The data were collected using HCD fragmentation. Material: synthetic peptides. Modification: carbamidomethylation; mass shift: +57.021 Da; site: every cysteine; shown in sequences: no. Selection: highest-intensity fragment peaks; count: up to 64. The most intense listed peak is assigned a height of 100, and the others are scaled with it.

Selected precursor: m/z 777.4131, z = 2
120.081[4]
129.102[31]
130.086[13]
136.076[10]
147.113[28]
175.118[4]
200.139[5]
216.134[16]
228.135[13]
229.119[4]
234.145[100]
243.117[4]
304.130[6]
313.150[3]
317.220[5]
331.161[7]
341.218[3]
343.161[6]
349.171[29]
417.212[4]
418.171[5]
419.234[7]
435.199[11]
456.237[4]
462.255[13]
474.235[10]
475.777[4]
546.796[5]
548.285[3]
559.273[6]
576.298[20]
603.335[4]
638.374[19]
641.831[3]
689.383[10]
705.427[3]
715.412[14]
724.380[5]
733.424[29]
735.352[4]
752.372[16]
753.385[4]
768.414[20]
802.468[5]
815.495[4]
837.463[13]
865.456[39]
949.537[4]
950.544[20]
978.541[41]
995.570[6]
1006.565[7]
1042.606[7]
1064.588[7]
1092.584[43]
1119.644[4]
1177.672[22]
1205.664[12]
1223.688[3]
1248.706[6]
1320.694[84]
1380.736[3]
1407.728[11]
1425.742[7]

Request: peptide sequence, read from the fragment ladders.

Precursor neutral mass is 1552.812 Da (m/z 777.4131, charge state 2+).

From the C-terminus, the y series, with water plus one proton (19.018) as its origin:
y1 147.113: +128.095 = K
y2 234.145: +87.032 = S
y3 349.171: +115.026 = D
y4 462.255: +113.084 = L/I
y5 576.298: +114.043 = N
y6 689.383: +113.085 = L/I
y7 802.468: +113.085 = L/I
y8 949.537: +147.069 = F
y9 1006.565: +57.028 = G
y10 1119.644: +113.079 = L/I
Difference between MH+ and the last y ion: 434.17 = an unassigned stretch

b series, N-terminal residue first, counted from a proton (1.007):
b? 435.199: +434.192 = an unassigned stretch
b? 548.285: +113.086 = L/I
b? 752.372: +204.087 = a gap consistent with F + G
b? 865.456: +113.084 = L/I
b? 978.541: +113.085 = L/I
b? 1092.584: +114.043 = N
b? 1205.664: +113.080 = L/I
b? 1320.694: +115.030 = D
b? 1407.728: +87.034 = S
Beyond the last b ion, up to the whole peptide (MH+, less water): 128.08 = K

Reading, N- to C-terminus: [434.192 Da]LGFLLNLDSK (unresolved stretches are given as masses). Any L could be I.

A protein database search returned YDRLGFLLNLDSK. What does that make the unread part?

The gap of 434.192 is YDR, calculated 434.191.
Total: 1552.825 Da calculated, 1552.812 Da from the precursor.

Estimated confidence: probable
Peak assignments: 120.081 (imm F), 129.102 (y1-H2O), 130.086 (y1-NH3), 136.076 (imm Y), 147.113 (y1), 200.139 (internal LN-CO), 216.134 (y2-H2O), 228.135 (internal LN), 229.119 (internal LD), 234.145 (y2), 331.161 (y3-H2O), 341.218 (internal LLN), 343.161 (internal NLD), 349.171 (y3), 418.171 (b3-NH3), 435.199 (b3), 462.255 (y4), 546.796 (b9++), 548.285 (b4), 559.273 (y5-NH3), 576.298 (y5), 603.335 (b10++), 638.374 (y11++), 689.383 (y6), 724.380 (a6), 735.352 (b6-NH3), 752.372 (b6), 768.414 (prec-H2O++), 802.468 (y7), 837.463 (a7), 865.456 (b7), 949.537 (y8), 950.544 (a8), 978.541 (b8), 1006.565 (y9), 1064.588 (a9), 1092.584 (b9), 1119.644 (y10), 1177.672 (a10), 1205.664 (b10), 1320.694 (b11), 1407.728 (b12)